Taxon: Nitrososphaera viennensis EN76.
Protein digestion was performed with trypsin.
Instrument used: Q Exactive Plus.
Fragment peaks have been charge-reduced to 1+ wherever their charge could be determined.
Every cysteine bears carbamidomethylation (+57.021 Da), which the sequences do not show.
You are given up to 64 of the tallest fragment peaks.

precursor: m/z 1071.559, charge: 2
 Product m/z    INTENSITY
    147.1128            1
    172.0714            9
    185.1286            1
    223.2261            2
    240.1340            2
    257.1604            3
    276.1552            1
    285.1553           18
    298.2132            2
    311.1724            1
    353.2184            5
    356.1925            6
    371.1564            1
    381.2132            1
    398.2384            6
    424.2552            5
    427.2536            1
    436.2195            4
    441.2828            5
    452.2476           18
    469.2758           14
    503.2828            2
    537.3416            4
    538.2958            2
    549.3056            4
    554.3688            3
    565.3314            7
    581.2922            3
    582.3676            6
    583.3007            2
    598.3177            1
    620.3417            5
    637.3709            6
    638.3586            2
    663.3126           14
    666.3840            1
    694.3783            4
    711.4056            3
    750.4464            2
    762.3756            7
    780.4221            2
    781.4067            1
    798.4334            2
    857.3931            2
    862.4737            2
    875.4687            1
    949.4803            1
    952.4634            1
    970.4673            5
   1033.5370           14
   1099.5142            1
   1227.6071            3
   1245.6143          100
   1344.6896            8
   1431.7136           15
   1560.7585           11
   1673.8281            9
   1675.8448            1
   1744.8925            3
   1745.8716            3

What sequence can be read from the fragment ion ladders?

The precursor, m/z 1071.559 with charge state 2+, has neutral mass 2141.103 Da.

With water plus a proton (19.018) as the starting point, the y ladder from the C-terminus reads:
y1 147.1128: +128.0950 = K
y2 276.1552: +129.0424 = E
y4 503.2828: +227.1276 = a gap that could be A + R, or L/I + N, or Q + V
y5 663.3126: +160.0298 = C(+57.02)
y6 762.3756: +99.0630 = V
y7 875.4687: +113.0931 = L/I
y9 1033.5370: +158.0683 = a gap that could be A + S, or G + T
y11 1245.6143: +212.0773 = a gap that could be D + P
y12 1344.6896: +99.0753 = V
y13 1431.7136: +87.0240 = S
y14 1560.7585: +129.0449 = E
y15 1673.8281: +113.0696 = L/I
From the final y ion to the whole peptide (MH+): 468.28 = a gap that this step does not resolve

b series (read from the N-terminus; start 1.007, a proton):
b2 172.0714: +171.0641 = a gap that could be G + N
b3 285.1553: +113.0839 = L/I
b4 398.2384: +113.0831 = L/I
b5 469.2758: +71.0374 = A
b6 582.3676: +113.0918 = L/I
b7 711.4056: +129.0380 = E
b8 798.4334: +87.0278 = S

Sequence with mass gaps: <171.0641>LLALESV<212.0773><158.0683>LVC<227.1276>EK. Leu and Ile weigh the same, so both are written L.

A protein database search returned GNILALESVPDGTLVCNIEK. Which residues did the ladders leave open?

- GN: calculated 171.064, observed 171.0641
- PD: calculated 212.080, observed 212.0773
- GT: calculated 158.069, observed 158.0683
- NI: calculated 227.127, observed 227.1276
Total: 2141.104 Da calculated, 2141.103 Da from the precursor.

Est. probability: 98%
Peaks accounted for: 147.1128: y1 | 172.0714: b2 | 185.1286: internal LA | 257.1604: a3 | 276.1552: y2 | 285.1553: b3 | 298.2132: internal ILA | 371.1564: internal PDGT | 381.2132: b4-NH3 | 398.2384: b4 | 427.2536: internal LALE | 441.2828: a5 | 452.2476: b5-NH3 | 469.2758: b5 | 503.2828: y4 | 554.3688: a6 | 565.3314: b6-NH3 | 582.3676: b6 | 663.3126: y5 | 694.3783: b7-NH3 | 711.4056: b7 | 762.3756: y6 | 780.4221: b8-H2O | 781.4067: b8-NH3 | 798.4334: b8 | 875.4687: y7 | 1033.5370: y9 | 1227.6071: y11-H2O | 1245.6143: y11 | 1344.6896: y12 | 1431.7136: y13 | 1560.7585: y14 | 1673.8281: y15 | 1744.8925: y16